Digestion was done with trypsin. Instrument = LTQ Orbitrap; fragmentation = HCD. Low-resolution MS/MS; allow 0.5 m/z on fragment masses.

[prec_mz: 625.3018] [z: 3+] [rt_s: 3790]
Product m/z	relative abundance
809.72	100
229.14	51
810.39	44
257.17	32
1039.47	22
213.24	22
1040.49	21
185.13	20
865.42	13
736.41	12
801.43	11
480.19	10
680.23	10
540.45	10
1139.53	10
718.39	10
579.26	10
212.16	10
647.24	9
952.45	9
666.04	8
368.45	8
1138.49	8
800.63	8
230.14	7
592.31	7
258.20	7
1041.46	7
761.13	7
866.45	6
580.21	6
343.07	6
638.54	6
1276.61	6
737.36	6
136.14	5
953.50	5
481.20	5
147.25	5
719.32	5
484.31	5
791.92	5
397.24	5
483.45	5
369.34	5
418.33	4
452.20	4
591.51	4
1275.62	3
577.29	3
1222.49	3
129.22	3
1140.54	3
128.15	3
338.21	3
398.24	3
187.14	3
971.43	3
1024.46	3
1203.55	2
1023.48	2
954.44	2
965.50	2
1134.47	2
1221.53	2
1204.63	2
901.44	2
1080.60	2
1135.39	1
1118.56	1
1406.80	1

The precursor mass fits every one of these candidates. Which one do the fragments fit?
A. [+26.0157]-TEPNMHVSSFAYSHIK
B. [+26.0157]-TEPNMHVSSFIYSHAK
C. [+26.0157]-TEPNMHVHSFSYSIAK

[+26.0157]-TEPNMHVSSFAYSHIK, listed as A.

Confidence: very likely, 85%
Peak assignments:
128.15 → b1
136.14 → imm. Y
229.14 → a2
257.17 → b2
397.24 → y3
418.33 → b7++
484.31 → y4
579.26 → b10++
647.24 → y5
718.39 → y6
736.41 → b6
737.36 → b6 isotope
809.72 → y14++
865.42 → y7
866.45 → y7 isotope
952.45 → y8
953.50 → y8 isotope
1039.47 → y9
1275.62 → y11